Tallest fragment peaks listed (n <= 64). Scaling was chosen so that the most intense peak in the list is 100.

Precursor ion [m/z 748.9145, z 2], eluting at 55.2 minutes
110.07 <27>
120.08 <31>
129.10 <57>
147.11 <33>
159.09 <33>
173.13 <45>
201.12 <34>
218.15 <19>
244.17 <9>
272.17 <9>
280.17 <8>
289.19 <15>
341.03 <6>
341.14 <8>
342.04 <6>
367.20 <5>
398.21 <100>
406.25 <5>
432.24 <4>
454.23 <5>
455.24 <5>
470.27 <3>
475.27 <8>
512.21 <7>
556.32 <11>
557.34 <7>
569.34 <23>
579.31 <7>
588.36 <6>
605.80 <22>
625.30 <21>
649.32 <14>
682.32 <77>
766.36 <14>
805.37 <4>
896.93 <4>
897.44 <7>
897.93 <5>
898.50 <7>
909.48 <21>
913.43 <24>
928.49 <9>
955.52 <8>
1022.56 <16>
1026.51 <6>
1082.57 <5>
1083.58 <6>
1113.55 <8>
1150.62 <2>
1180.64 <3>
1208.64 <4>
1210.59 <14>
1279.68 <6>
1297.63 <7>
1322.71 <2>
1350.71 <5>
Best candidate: ARELVPQDLWAAK (confidence 0.99)
Modified residues: none
Monoisotopic mass: 1495.8147 Da
Precursor error: -0.2 ppm
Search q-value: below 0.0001
From protein: Integrator complex subunit 10 (Ints10, Q8K2A7)
Location: 14-26
Protein's organism: Mus musculus
Observed mass: 1495.814 Da
Residues the ladder does not order: A1-L4, P6-D8
Fragment assignments: [(129.10, "y1-H2O+"), (147.11, "y1+"), (159.09, "immonium W"), (201.12, "y2-NH3+"), (218.15, "y2+"), (289.19, "y3+"), (341.14, "internal-PQD"), (454.23, "internal-PQDL"), (455.24, "b8++"), (470.27, "b4+"), (475.27, "y4+"), (569.34, "b5+"), (588.36, "y5+"), (909.48, "b8+"), (928.49, "y8+"), (1022.56, "b9+"), (1208.64, "b10+"), (1279.68, "b11+"), (1350.71, "b12+")]
Likely interfering peptide: SISPSIFGGMDMKK/2 at m/z 749.38, with y3+ 406.25, y7+ 766.36, y8+ 913.43, y9+ 1026.51, y10+ 1113.55, y11+ 1210.59, y12+ 1297.63

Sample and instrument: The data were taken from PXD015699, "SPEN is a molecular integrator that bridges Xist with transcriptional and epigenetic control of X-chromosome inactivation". The sample comes from Mus musculus. Sample details: material: nuclear extract; extract: GFP-trap immunoprecipitate. Proteolytic enzyme: trypsin. Spectra were recorded on Q Exactive HF-X using HCD fragmentation.